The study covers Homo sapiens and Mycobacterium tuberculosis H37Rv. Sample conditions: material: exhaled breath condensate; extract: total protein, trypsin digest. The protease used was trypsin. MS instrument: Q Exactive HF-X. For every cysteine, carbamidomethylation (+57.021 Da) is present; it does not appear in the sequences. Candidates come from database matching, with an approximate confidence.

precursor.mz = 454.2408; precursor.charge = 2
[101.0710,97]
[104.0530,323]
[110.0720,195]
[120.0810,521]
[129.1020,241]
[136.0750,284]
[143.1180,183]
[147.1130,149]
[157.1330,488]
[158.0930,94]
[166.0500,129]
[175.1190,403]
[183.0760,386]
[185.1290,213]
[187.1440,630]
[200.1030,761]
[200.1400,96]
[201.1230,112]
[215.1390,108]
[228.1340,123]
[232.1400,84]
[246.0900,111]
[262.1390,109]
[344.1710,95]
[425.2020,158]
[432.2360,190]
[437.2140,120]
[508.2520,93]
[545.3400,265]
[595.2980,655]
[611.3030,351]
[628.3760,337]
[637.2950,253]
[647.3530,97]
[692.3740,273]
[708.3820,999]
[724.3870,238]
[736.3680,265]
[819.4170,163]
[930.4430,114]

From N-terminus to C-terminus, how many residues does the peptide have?
The peptide is 7 residues long.

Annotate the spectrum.
175.1190,y1 +R
432.2360,y3 +AW
595.2980,y4 +Y
708.3820,y5 +I
200.1030,b2 +AQ
158.0930,y1-NH3
344.1710,y2-NH3
819.4170,y6-NH3
183.0760,b2-NH3
101.0710,imm(Q)
136.0750,imm(Y)

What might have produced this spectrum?
- AQIYAWR, 90%

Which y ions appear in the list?
y1, y3, y4 and y5.

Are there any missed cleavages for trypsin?
There are none.

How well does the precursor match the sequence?
Taking 454.2429 as the calculated m/z, the error equals -4.6 ppm.

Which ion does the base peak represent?
m/z 708.3820 represents y5, namely the last 5 residues (IYAWR), charge 1+.